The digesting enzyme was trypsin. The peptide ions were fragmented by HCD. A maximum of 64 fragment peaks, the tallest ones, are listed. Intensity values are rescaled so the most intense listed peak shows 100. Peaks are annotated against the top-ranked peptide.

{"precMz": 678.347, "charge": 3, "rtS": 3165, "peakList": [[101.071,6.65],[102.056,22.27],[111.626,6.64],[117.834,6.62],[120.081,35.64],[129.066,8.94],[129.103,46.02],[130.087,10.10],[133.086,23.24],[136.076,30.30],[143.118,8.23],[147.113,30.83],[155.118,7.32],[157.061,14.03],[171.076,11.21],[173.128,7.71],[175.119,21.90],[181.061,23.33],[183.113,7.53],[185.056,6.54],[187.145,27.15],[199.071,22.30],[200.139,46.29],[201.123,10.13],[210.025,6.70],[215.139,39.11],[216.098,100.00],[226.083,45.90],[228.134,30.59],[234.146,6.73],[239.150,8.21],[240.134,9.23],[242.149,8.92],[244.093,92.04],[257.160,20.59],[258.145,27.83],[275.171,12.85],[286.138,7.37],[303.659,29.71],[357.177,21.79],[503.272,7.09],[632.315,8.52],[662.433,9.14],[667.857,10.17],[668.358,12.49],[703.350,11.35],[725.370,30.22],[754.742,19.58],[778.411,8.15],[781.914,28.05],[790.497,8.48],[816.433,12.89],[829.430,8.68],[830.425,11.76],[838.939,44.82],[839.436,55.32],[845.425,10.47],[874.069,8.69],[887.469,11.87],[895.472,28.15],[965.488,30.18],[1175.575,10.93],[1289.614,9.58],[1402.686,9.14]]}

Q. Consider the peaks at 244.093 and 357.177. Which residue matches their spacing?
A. Between the peaks lies a gap of 113.084, matching leucine or isoleucine (L/I), for which the residue mass is 113.084.

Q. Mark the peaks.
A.
* 147.113 = y(1)
* 275.171 = y(2)
* 778.411 = y(6)
* 667.857 = y(11)++
* 725.370 = y(12)++
* 781.914 = y(13)++
* 838.939 = y(14)++
* 895.472 = y(15)++
* 244.093 = b(2)
* 357.177 = b(3)
* 129.103 = y(1)-H2O
* 130.087 = y(1)-NH3
* 257.160 = y(2)-H2O
* 258.145 = y(2)-NH3
* 830.425 = y(14)-NH3++
* 226.083 = b(2)-H2O
* 216.098 = a(2)
* 187.145 = internal TL-CO
* 200.139 = internal IN-CO
* 215.139 = internal TL
* 228.134 = internal IN
* 242.149 = internal LQ
* 101.071 = imm Q
* 102.056 = imm E
* 120.081 = imm F
* 668.358 = y(11)++ iso1
* 839.436 = y(14)++ iso1

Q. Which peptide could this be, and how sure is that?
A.
- NEINIDTLARDEFNLQK (99%)